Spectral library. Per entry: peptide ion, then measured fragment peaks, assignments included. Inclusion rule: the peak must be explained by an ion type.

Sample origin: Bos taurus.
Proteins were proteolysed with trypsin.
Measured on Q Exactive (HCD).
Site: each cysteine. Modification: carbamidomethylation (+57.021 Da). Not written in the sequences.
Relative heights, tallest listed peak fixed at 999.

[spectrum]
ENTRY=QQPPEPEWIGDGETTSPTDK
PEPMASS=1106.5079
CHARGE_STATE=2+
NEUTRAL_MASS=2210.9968
# ProductMz	Int.	ion
147.113	22	y1
195.112	14	internal PP
227.102	28	internal PE
229.128	12	a2
239.113	51	b2-H2O
240.097	41	b2-NH3
257.125	74	b2
324.155	203	internal PPE
337.151	17	b3-NH3
354.176	27	b3
413.183	16	internal PEW
460.240	80	y4
547.273	43	y5
550.248	32	internal PPEPE
562.262	29	b5-H2O
563.248	18	b5-NH3
648.317	16	y6
749.365	25	y7
816.873	25	y15^2
935.435	76	y9
969.443	28	y18-H2O^2
978.448	999	y18^2
1033.969	15	y19-NH3^2
1088.500	14	b9-NH3
1097.505	96	precursor-H2O^2
1220.562	56	y12
1406.633	32	y13
1632.739	153	y15
1858.836	39	y17
Certainty: secure

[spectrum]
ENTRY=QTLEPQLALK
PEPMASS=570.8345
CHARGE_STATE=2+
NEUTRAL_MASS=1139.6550
# ProductMz	Int.	ion
147.113	498	y1
212.103	159	b2-H2O
230.114	102	b2
260.196	144	y2
326.173	95	b3-NH3
331.234	122	y3
335.217	101	y6^2
410.242	99	internal PQLA
454.228	133	b4-H2O
523.325	108	internal PQLAL
561.832	594	precursor-H2O^2
669.430	999	y6
780.459	79	y7-H2O
798.469	122	y7
911.560	224	y8
Certainty: secure

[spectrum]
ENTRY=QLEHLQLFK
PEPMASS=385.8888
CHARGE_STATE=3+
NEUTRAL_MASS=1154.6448
# ProductMz	Int.	ion
147.113	999	y1
224.139	181	b2-H2O
242.150	152	b2
249.098	227	internal EH-H2O
251.149	236	internal HL
267.109	178	internal EH
294.181	601	y2
343.199	180	a3
353.178	135	b3-H2O
366.196	636	b6-H2O^2
379.885	674	precursor-H2O^3
393.237	263	y6^2
407.268	367	y3
422.738	149	b7-H2O^2
448.755	203	y7-H2O^2
457.757	169	y7^2
490.241	467	b4-H2O
491.224	475	b4-NH3
517.310	123	y4-H2O
518.302	297	y4-NH3
603.323	214	b5-H2O
604.317	206	b5-NH3
621.336	263	b5
648.411	336	y5
732.374	394	b6-NH3
845.444	118	b7-NH3
Certainty: secure